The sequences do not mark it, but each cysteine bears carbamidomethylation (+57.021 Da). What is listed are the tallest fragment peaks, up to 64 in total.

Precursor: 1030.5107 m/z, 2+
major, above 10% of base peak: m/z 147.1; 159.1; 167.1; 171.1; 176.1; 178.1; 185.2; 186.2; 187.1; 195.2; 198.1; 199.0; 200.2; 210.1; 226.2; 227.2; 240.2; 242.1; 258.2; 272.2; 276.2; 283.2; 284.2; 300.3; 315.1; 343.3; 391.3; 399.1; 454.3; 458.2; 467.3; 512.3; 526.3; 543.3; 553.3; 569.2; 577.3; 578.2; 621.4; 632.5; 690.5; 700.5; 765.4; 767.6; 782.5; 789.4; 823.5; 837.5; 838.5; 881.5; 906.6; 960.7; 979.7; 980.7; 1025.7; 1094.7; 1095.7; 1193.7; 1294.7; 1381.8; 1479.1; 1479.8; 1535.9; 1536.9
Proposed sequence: LWPQGPSTVDAAFLWDEK
Match confidence: almost certain
Other possibilities: none
PTMs: none; Monoisotopic mass: 2059.0051 Da; Matched intensity: 42%; Bonds covered: 13 of 17; Measured neutral mass: 2059.007 Da; Specificity: one end was not made by the enzyme
Marked peaks: y1 = 147.1; y2 = 276.2; y3 = 391.3; y4 = 577.3; y5 = 690.5; y6 = 837.5; y8 = 979.7; y9 = 1094.7; y10 = 1193.7; y11 = 1294.7; y12 = 1381.8; y14 = 1535.9; b2 = 300.3; a2 = 272.2; immonium W = 159.1; y4 iso1 = 578.2; y6 iso1 = 838.5; y8 iso1 = 980.7; y9 iso1 = 1095.7; y14 iso1 = 1536.9

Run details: The peptides result from digestion with trypsin. Peptide fragmentation: HCD. Fragment masses are of low resolution, good to about 0.5 m/z.